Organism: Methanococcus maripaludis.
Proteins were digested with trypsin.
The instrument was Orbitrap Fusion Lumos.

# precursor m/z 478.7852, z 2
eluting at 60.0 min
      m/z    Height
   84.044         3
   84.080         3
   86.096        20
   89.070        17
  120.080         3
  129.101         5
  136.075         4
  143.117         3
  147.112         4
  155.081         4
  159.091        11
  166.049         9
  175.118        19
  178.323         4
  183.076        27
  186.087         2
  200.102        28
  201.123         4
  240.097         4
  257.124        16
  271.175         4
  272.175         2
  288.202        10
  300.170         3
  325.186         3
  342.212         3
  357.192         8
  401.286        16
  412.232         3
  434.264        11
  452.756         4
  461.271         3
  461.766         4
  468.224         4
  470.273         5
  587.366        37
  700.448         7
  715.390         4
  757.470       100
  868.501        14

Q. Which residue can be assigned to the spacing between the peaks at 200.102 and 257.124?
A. Gap 57.022: glycine (G), residue mass 57.021.

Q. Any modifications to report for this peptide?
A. No.

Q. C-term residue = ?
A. R, that is, arginine.

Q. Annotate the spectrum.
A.
175.118: y(1)
288.202: y(2)
401.286: y(3)
587.366: y(4)
700.448: y(5)
757.470: y(6)
200.102: b(2)
257.124: b(3)
271.175: y(2)-NH3
342.212: y(5)-NH3++
868.501: y(7)-NH3
183.076: b(2)-NH3
240.097: b(3)-NH3
470.273: prec-NH3++
186.087: int(QG)
272.175: int(LW-CO)
300.170: int(LW)
357.192: int(GLW)
84.044: immonium Q-NH3
86.096: immonium L/I
159.091: immonium W

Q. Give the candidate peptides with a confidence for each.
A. AQGLWIIR (prob. 0.99)

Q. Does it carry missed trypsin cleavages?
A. Zero.

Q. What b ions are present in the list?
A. b2 and b3.